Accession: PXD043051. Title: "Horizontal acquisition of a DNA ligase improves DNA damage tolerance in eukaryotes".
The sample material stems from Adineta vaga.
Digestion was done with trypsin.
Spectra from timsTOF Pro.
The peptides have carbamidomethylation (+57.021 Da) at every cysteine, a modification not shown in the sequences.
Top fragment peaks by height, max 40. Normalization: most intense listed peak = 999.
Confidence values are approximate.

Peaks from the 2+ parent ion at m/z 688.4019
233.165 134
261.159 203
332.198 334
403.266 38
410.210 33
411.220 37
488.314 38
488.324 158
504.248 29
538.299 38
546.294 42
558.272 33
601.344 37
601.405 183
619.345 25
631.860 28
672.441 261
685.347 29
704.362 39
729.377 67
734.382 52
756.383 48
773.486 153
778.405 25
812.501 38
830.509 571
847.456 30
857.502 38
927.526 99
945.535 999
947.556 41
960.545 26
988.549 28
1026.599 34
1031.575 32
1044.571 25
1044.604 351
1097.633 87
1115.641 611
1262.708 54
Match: IFAVDGTALTVLR
How sure: firm
Modifications: none
Theoretical neutral mass: 1374.7871 Da
Error: +1.6 ppm
Cleavages seen: 9 of 12
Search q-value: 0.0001
Neutral mass: 1374.789 Da
Stretches of unproven order: T10-R13
Interpreted peaks: a2+ = 233.165, b2+ = 261.159, b3+ = 332.198, y4+ = 488.314, b5+ = 546.294, y5+ = 601.405, y12++ = 631.860, y6+ = 672.441, b7+ = 704.362, y7+ = 773.486, y8-H2O+ = 812.501, y8+ = 830.509, y9-H2O+ = 927.526, y9+ = 945.535, y10-H2O+ = 1026.599, y10+ = 1044.604, y11-H2O+ = 1097.633, y11+ = 1115.641, y12+ = 1262.708